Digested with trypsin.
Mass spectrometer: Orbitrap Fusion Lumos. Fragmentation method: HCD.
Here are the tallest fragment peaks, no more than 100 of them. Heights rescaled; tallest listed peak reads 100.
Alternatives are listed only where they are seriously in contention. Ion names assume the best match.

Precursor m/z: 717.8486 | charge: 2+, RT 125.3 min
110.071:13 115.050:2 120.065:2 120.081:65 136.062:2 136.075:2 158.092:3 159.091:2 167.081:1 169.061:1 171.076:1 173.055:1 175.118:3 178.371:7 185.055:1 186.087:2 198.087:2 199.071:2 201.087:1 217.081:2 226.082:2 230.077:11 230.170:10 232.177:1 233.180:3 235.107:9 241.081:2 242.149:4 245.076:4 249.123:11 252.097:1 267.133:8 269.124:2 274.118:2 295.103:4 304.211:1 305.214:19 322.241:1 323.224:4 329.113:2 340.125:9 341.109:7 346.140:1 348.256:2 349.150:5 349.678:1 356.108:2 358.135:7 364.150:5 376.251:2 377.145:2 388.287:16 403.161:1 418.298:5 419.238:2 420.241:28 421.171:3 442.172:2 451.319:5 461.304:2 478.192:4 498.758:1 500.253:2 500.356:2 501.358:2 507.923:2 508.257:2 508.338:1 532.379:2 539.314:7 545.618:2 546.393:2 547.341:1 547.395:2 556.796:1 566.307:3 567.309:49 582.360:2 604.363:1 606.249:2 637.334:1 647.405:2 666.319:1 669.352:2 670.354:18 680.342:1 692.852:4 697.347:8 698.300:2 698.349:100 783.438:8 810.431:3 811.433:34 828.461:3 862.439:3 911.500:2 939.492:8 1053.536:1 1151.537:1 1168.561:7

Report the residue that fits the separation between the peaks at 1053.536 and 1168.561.
Measured gap 115.025 versus residue mass 115.027: a match to aspartate (D).

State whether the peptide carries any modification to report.
Yes. Modification entry: a TMTpro tag on the N-terminus.

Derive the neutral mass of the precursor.
1433.683 Da, from (m/z − 1.00728) × 2.

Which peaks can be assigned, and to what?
{"y1": 120.065, "y2": 267.133, "b1": 420.241, "b2": 567.309, "b3": 698.349, "b4": 811.433, "b5": 939.492, "b7": 1053.536, "b8": 1168.561, "y2-H2O": 249.123, "y3-H2O": 364.150, "y4-H2O": 421.171, "y5-H2O": 478.192, "y6-H2O": 606.249, "b3-H2O": 680.342, "b8-NH3": 1151.537, "a2": 539.314, "a3": 670.354, "a4": 783.438, "a5": 911.500, "internal GG": 115.050, "internal QG-CO": 158.092, "internal GD": 173.055, "internal QG": 186.087, "internal GGD": 230.077, "internal IQ": 242.149, "internal QGGD": 358.135, "internal GGDF": 377.145, "imm(F)": 120.081, "tag ion": 305.214}

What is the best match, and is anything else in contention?
[TMTpro]-DFMIQGGDFT 99%

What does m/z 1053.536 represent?
m/z 1053.536 is identified as b7, representing the first 7 residues (DFMIQGG), charge 1+.

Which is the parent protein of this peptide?
Peptidyl-prolyl cis-trans isomerase B (Ppib, P24369), residues 99 to 108; number of other genes with the same peptide: 1.